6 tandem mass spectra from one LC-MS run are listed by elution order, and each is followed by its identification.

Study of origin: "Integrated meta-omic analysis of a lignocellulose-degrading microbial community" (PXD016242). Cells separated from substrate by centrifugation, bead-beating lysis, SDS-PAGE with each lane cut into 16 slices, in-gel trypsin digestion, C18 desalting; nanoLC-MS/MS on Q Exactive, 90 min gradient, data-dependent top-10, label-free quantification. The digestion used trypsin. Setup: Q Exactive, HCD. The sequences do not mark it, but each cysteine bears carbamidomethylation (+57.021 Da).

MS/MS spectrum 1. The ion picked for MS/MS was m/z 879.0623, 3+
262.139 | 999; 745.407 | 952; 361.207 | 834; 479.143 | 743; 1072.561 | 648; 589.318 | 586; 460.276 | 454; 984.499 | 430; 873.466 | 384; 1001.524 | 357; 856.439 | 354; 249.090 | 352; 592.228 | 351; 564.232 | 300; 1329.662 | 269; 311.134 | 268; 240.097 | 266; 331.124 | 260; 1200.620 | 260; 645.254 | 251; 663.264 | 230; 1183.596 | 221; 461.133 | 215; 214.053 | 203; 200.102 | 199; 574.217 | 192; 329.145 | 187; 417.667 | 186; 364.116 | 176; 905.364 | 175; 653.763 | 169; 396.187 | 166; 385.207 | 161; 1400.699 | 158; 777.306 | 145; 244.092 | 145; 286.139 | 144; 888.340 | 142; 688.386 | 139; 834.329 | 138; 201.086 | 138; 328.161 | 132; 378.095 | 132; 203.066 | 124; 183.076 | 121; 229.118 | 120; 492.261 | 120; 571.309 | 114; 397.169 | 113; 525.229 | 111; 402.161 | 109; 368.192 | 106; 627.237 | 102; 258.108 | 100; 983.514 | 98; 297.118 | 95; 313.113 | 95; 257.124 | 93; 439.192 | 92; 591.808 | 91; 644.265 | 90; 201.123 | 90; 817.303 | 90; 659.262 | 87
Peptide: TM[Oxidation]DDIANGASDQAEQAQQGVEVVDK
Confidence: confident, 99%
Could also be: none
Modifications: oxidation on M2
Share of listed intensity explained: 90%
Source protein: Methyl-accepting chemotaxis sensory transducer (Cthe_3156, A3DK72)
Marked peaks:
262.139 | 999 y2; 745.407 | 952 y7; 361.207 | 834 y3; 479.143 | 743 b4; 1072.561 | 648 y10; 589.318 | 586 y5; 460.276 | 454 y4; 984.499 | 430 y9-NH3; 873.466 | 384 y8; 1001.524 | 357 y9; 856.439 | 354 y8-NH3; 249.090 | 352 b2; 592.228 | 351 b5; 564.232 | 300 a5; 1329.662 | 269 y12; 311.134 | 268 internal-QAE-H2O; 240.097 | 266 internal-EQ-H2O; 331.124 | 260 internal-SDQ; 1200.620 | 260 y11; 645.254 | 251 b6-H2O; 663.264 | 230 b6; 1183.596 | 221 y11-NH3; 461.133 | 215 b4-H2O; 214.053 | 203 unknown; 200.102 | 199 internal-QA; 574.217 | 192 b5-H2O; 329.145 | 187 internal-QAE; 417.667 | 186 unknown; 364.116 | 176 b3; 905.364 | 175 b9; 653.763 | 169 unknown; 396.187 | 166 unknown; 385.207 | 161 internal-GVEV; 1400.699 | 158 y13; 777.306 | 145 b7; 244.092 | 145 internal-DQ; 286.139 | 144 internal-GVE; 888.340 | 142 b9-NH3; 688.386 | 139 y6; 834.329 | 138 b8; 201.086 | 138 internal-AE; 328.161 | 132 internal-QAQ; 378.095 | 132 internal-M[Oxidation]DD; 203.066 | 124 internal-SD; 183.076 | 121 internal-AE-H2O; 229.118 | 120 internal-DI; 492.261 | 120 y9-H2O++; 571.309 | 114 y5-H2O; 397.169 | 113 unknown; 525.229 | 111 unknown; 402.161 | 109 internal-ASDQ; 368.192 | 106 unknown; 627.237 | 102 unknown; 258.108 | 100 internal-EQ; 983.514 | 98 y9-H2O; 297.118 | 95 unknown; 313.113 | 95 internal-SDQ-H2O; 257.124 | 93 internal-QQ; 439.192 | 92 unknown; 591.808 | 91 y11-H2O++; 644.265 | 90 unknown; 201.123 | 90 internal-DI-CO; 817.303 | 90 b8-NH3; 659.262 | 87 unknown

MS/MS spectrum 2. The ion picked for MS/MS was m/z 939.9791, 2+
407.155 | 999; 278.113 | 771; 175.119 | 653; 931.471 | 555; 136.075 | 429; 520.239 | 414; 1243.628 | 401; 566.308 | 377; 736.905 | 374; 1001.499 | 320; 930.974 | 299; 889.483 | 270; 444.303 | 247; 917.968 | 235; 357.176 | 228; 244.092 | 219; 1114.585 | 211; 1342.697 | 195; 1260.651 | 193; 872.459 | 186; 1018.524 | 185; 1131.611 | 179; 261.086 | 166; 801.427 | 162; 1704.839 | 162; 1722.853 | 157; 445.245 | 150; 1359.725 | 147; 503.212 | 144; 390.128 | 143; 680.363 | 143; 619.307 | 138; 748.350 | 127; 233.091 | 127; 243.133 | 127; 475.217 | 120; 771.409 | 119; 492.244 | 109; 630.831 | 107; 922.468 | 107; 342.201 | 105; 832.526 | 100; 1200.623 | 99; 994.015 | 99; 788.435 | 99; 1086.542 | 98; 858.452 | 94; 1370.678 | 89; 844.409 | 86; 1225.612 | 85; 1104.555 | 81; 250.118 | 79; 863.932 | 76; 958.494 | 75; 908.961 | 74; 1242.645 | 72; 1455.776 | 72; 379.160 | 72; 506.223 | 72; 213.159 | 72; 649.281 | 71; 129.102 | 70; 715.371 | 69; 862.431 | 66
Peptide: YNELVEIETASGEIRR
Confidence: confident, 99%
Could also be: none
Modifications: none
Share of listed intensity explained: 84%
Source protein: V-type ATP synthase beta chain (atpB, F4LR49)
Marked peaks:
407.155 | 999 b3; 278.113 | 771 b2; 175.119 | 653 y1; 931.471 | 555 precursor-NH3++; 136.075 | 429 immonium Y; 520.239 | 414 b4; 1243.628 | 401 y11-NH3; 566.308 | 377 y10++; 736.905 | 374 y13++; 1001.499 | 320 y9-NH3; 930.974 | 299 precursor-H2O++; 889.483 | 270 y8; 444.303 | 247 y3; 917.968 | 235 unknown; 357.176 | 228 internal-NEL; 244.092 | 219 internal-NE; 1114.585 | 211 y10-NH3; 1342.697 | 195 y12-NH3; 1260.651 | 193 y11; 872.459 | 186 y8-NH3; 1018.524 | 185 y9; 1131.611 | 179 y10; 261.086 | 166 b2-NH3; 801.427 | 162 y14++; 1704.839 | 162 b15; 1722.853 | 157 unknown; 445.245 | 150 y8++; 1359.725 | 147 y12; 503.212 | 144 b4-NH3; 390.128 | 143 b3-NH3; 680.363 | 143 y12++; 619.307 | 138 b5; 748.350 | 127 b6; 233.091 | 127 unknown; 243.133 | 127 internal-EL; 475.217 | 120 unknown; 771.409 | 119 y7-NH3; 492.244 | 109 a4; 630.831 | 107 y11++; 922.468 | 107 unknown; 342.201 | 105 internal-ELV; 832.526 | 100 unknown; 1200.623 | 99 unknown; 994.015 | 99 unknown; 788.435 | 99 y7; 1086.542 | 98 unknown; 858.452 | 94 y15++; 1370.678 | 89 unknown; 844.409 | 86 b7-NH3; 1225.612 | 85 unknown; 1104.555 | 81 unknown; 250.118 | 79 a2; 863.932 | 76 unknown; 958.494 | 75 unknown; 908.961 | 74 unknown; 1242.645 | 72 y11-H2O; 1455.776 | 72 y13-NH3; 379.160 | 72 a3; 506.223 | 72 unknown; 213.159 | 72 internal-LV; 649.281 | 71 unknown; 129.102 | 70 unknown; 715.371 | 69 unknown; 862.431 | 66 unknown

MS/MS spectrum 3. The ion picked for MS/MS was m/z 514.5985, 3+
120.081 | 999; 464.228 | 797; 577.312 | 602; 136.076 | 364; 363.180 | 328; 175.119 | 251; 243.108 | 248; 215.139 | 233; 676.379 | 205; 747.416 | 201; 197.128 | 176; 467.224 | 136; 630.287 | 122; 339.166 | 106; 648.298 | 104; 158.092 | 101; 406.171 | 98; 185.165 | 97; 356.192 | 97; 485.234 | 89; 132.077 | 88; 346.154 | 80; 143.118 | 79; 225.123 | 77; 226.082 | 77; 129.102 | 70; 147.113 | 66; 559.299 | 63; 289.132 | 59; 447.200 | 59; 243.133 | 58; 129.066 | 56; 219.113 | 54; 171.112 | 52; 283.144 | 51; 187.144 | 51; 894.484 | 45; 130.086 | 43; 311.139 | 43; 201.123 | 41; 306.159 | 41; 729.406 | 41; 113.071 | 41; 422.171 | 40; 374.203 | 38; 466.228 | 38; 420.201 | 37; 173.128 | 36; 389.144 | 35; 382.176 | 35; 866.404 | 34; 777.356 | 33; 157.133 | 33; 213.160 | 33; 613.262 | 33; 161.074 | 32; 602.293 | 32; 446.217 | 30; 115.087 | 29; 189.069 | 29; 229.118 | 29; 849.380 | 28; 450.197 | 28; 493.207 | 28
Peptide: EINQYFAVLTGMR
Confidence: confident, 99%
Could also be: none
Modifications: none
Share of listed intensity explained: 85%
Source protein: GMP synthase [glutamine-hydrolyzing] (guaA, A3DCD4)
Marked peaks:
120.081 | 999 immonium F; 464.228 | 797 y4; 577.312 | 602 y5; 136.076 | 364 immonium Y; 363.180 | 328 y3; 175.119 | 251 y1; 243.108 | 248 internal-NQ; 215.139 | 233 a2; 676.379 | 205 y6; 747.416 | 201 y7; 197.128 | 176 unknown; 467.224 | 136 b4-H2O; 630.287 | 122 b5-H2O; 339.166 | 106 b3-H2O; 648.298 | 104 b5; 158.092 | 101 y1-NH3; 406.171 | 98 internal-NQY; 185.165 | 97 internal-VL-CO; 356.192 | 97 internal-INQ; 485.234 | 89 b4; 132.077 | 88 unknown; 346.154 | 80 y3-NH3; 143.118 | 79 internal-AV-CO; 225.123 | 77 b2-H2O; 226.082 | 77 unknown; 129.102 | 70 unknown; 147.113 | 66 unknown; 559.299 | 63 y5-H2O; 289.132 | 59 y2-NH3; 447.200 | 59 y4-NH3; 243.133 | 58 b2; 129.066 | 56 unknown; 219.113 | 54 internal-FA; 171.112 | 52 internal-AV; 283.144 | 51 internal-YF-CO; 187.144 | 51 unknown; 894.484 | 45 y8; 130.086 | 43 unknown; 311.139 | 43 internal-YF; 201.123 | 41 unknown; 306.159 | 41 y2; 729.406 | 41 y7-H2O; 113.071 | 41 unknown; 422.171 | 40 unknown; 374.203 | 38 unknown; 466.228 | 38 unknown; 420.201 | 37 unknown; 173.128 | 36 unknown; 389.144 | 35 unknown; 382.176 | 35 internal-YFA; 866.404 | 34 b7; 777.356 | 33 b6-H2O; 157.133 | 33 unknown; 213.160 | 33 internal-VL; 613.262 | 33 unknown; 161.074 | 32 internal-GM-CO; 602.293 | 32 unknown; 446.217 | 30 y4-H2O; 115.087 | 29 unknown; 189.069 | 29 internal-GM; 229.118 | 29 unknown; 849.380 | 28 b7-NH3; 450.197 | 28 unknown; 493.207 | 28 unknown

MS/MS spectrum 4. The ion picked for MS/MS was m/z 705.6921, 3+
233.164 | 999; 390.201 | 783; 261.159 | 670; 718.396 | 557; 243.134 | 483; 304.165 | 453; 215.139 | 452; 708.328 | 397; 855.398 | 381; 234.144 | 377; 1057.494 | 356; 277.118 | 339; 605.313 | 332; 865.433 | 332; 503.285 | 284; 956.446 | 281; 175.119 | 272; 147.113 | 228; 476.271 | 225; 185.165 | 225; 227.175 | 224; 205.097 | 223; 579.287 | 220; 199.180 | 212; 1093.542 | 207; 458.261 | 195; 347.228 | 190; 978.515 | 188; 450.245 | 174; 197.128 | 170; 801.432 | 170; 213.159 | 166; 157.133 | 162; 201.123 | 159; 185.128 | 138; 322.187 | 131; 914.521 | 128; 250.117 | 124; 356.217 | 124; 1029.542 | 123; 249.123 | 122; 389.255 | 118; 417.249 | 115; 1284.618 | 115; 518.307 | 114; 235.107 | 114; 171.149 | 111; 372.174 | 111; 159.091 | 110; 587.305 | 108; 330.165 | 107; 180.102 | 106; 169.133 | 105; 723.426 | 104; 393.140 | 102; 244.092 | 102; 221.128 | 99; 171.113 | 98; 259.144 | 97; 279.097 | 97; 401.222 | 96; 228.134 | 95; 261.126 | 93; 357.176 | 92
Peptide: LFEILENYDLM[Oxidation]LEELSK
Confidence: confident, 99%
Could also be: none
Modifications: oxidation on M11
Share of listed intensity explained: 46%
Source protein: Stage 0 sporulation protein A homolog (Cthe_0725, A3DDD1)
Marked peaks:
233.164 | 999 a2; 390.201 | 783 b3; 261.159 | 670 b2; 718.396 | 557 y6; 243.134 | 483 unknown; 304.165 | 453 unknown; 215.139 | 452 unknown; 708.328 | 397 unknown; 855.398 | 381 unknown; 234.144 | 377 y2; 1057.494 | 356 unknown; 277.118 | 339 unknown; 605.313 | 332 y5; 865.433 | 332 y7; 503.285 | 284 b4; 956.446 | 281 unknown; 175.119 | 272 unknown; 147.113 | 228 y1; 476.271 | 225 y4; 185.165 | 225 unknown; 227.175 | 224 unknown; 205.097 | 223 unknown; 579.287 | 220 unknown; 199.180 | 212 unknown; 1093.542 | 207 y9; 458.261 | 195 y4-H2O; 347.228 | 190 y3; 978.515 | 188 y8; 450.245 | 174 unknown; 197.128 | 170 unknown; 801.432 | 170 y7-CH4SO; 213.159 | 166 unknown; 157.133 | 162 unknown; 201.123 | 159 unknown; 185.128 | 138 unknown; 322.187 | 131 unknown; 914.521 | 128 y8-CH4SO; 250.117 | 124 unknown; 356.217 | 124 internal-EIL; 1029.542 | 123 y9-CH4SO; 249.123 | 122 unknown; 389.255 | 118 unknown; 417.249 | 115 unknown; 1284.618 | 115 unknown; 518.307 | 114 unknown; 235.107 | 114 unknown; 171.149 | 111 unknown; 372.174 | 111 internal-LEE; 159.091 | 110 unknown; 587.305 | 108 y5-H2O; 330.165 | 107 internal-ELS; 180.102 | 106 unknown; 169.133 | 105 unknown; 723.426 | 104 unknown; 393.140 | 102 internal-NYD; 244.092 | 102 unknown; 221.128 | 99 unknown; 171.113 | 98 unknown; 259.144 | 97 unknown; 279.097 | 97 unknown; 401.222 | 96 unknown; 228.134 | 95 unknown; 261.126 | 93 unknown; 357.176 | 92 internal-LEN

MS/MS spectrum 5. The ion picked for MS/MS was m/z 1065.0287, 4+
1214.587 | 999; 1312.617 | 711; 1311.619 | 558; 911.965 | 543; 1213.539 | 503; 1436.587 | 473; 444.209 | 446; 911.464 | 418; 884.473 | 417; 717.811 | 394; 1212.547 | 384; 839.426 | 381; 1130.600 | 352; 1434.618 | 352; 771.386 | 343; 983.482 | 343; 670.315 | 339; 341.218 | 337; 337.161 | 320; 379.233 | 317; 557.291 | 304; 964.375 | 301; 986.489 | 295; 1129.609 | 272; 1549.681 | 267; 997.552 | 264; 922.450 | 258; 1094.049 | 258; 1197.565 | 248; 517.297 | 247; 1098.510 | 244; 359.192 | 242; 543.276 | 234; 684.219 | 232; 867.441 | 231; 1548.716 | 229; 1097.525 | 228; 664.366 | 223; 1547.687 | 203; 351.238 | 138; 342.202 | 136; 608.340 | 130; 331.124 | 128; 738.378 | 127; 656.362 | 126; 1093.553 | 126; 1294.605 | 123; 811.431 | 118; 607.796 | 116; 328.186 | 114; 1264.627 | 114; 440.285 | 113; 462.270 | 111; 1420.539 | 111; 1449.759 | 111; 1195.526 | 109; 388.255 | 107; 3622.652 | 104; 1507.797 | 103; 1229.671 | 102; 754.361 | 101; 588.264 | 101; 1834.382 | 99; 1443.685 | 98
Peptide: ITDNLVDIIPQDSNKPYDMMEIITSVVDNGDFFEIQK
Confidence: probable, 90%
Could also be: none
Modifications: none
Share of listed intensity explained: 39%
Source protein: Carboxyl transferase (Cthe_0699, A3DDA5)
Marked peaks:
1214.587 | 999 unknown; 1312.617 | 711 y11 M+1; 1311.619 | 558 y11; 911.965 | 543 unknown; 1213.539 | 503 y10 M+1; 1436.587 | 473 unknown; 444.209 | 446 b4; 911.464 | 418 unknown; 884.473 | 417 b8; 717.811 | 394 unknown; 1212.547 | 384 y10; 839.426 | 381 unknown; 1130.600 | 352 unknown; 1434.618 | 352 unknown; 771.386 | 343 b7; 983.482 | 343 y8; 670.315 | 339 internal-PQDSNK; 341.218 | 337 unknown; 337.161 | 320 unknown; 379.233 | 317 unknown; 557.291 | 304 b5; 964.375 | 301 unknown; 986.489 | 295 unknown; 1129.609 | 272 unknown; 1549.681 | 267 unknown; 997.552 | 264 b9; 922.450 | 258 unknown; 1094.049 | 258 unknown; 1197.565 | 248 unknown; 517.297 | 247 y4; 1098.510 | 244 unknown; 359.192 | 242 unknown; 543.276 | 234 unknown; 684.219 | 232 unknown; 867.441 | 231 b8-NH3; 1548.716 | 229 unknown; 1097.525 | 228 y9; 664.366 | 223 y5; 1547.687 | 203 unknown; 351.238 | 138 unknown; 342.202 | 136 internal-DII; 608.340 | 130 unknown; 331.124 | 128 internal-TDN; 738.378 | 127 unknown; 656.362 | 126 b6; 1093.553 | 126 unknown; 1294.605 | 123 unknown; 811.431 | 118 y6; 607.796 | 116 unknown; 328.186 | 114 internal-LVD; 1264.627 | 114 unknown; 440.285 | 113 unknown; 462.270 | 111 unknown; 1420.539 | 111 unknown; 1449.759 | 111 unknown; 1195.526 | 109 y10-NH3; 388.255 | 107 y3; 3622.652 | 104 unknown; 1507.797 | 103 unknown; 1229.671 | 102 unknown; 754.361 | 101 b7-NH3; 588.264 | 101 unknown; 1834.382 | 99 unknown; 1443.685 | 98 unknown

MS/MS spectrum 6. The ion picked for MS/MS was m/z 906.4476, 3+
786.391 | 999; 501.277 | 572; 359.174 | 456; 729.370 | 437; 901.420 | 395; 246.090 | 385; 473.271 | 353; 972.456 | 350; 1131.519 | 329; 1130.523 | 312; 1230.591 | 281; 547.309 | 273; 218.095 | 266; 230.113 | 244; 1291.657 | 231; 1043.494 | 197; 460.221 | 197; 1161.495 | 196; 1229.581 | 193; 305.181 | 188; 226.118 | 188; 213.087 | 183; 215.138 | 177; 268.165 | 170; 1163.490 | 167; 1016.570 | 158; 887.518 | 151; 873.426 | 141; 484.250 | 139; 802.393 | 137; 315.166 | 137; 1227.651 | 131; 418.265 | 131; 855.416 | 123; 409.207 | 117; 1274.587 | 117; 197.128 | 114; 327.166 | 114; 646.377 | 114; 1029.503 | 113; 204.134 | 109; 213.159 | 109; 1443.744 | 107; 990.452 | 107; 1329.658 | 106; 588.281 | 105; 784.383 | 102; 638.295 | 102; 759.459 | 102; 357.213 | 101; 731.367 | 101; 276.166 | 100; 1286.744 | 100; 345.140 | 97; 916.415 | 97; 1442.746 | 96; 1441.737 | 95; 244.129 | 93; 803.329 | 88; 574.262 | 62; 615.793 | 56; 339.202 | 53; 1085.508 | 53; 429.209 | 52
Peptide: NMITGASQADAAVLVVAVDDGVM[Oxidation]PQTK
Confidence: probable, 90%
Could also be: none
Modifications: oxidation on M23
Share of listed intensity explained: 25%
Source protein: Elongation factor 1-alpha (tuf, O27132)
Marked peaks:
786.391 | 999 unknown; 501.277 | 572 unknown; 359.174 | 456 b3; 729.370 | 437 unknown; 901.420 | 395 unknown; 246.090 | 385 b2; 473.271 | 353 y4; 972.456 | 350 unknown; 1131.519 | 329 b12; 1130.523 | 312 unknown; 1230.591 | 281 b13; 547.309 | 273 unknown; 218.095 | 266 a2; 230.113 | 244 internal-TGA; 1291.657 | 231 unknown; 1043.494 | 197 unknown; 460.221 | 197 b4; 1161.495 | 196 unknown; 1229.581 | 193 unknown; 305.181 | 188 unknown; 226.118 | 188 unknown; 213.087 | 183 unknown; 215.138 | 177 unknown; 268.165 | 170 unknown; 1163.490 | 167 unknown; 1016.570 | 158 unknown; 887.518 | 151 unknown; 873.426 | 141 unknown; 484.250 | 139 unknown; 802.393 | 137 unknown; 315.166 | 137 unknown; 1227.651 | 131 unknown; 418.265 | 131 unknown; 855.416 | 123 unknown; 409.207 | 117 unknown; 1274.587 | 117 unknown; 197.128 | 114 unknown; 327.166 | 114 internal-PQT; 646.377 | 114 unknown; 1029.503 | 113 unknown; 204.134 | 109 unknown; 213.159 | 109 unknown; 1443.744 | 107 b15 M+1; 990.452 | 107 unknown; 1329.658 | 106 unknown; 588.281 | 105 b6; 784.383 | 102 unknown; 638.295 | 102 unknown; 759.459 | 102 unknown; 357.213 | 101 unknown; 731.367 | 101 unknown; 276.166 | 100 unknown; 1286.744 | 100 unknown; 345.140 | 97 unknown; 916.415 | 97 unknown; 1442.746 | 96 b15; 1441.737 | 95 unknown; 244.129 | 93 unknown; 803.329 | 88 unknown; 574.262 | 62 unknown; 615.793 | 56 unknown; 339.202 | 53 unknown; 1085.508 | 53 unknown; 429.209 | 52 unknown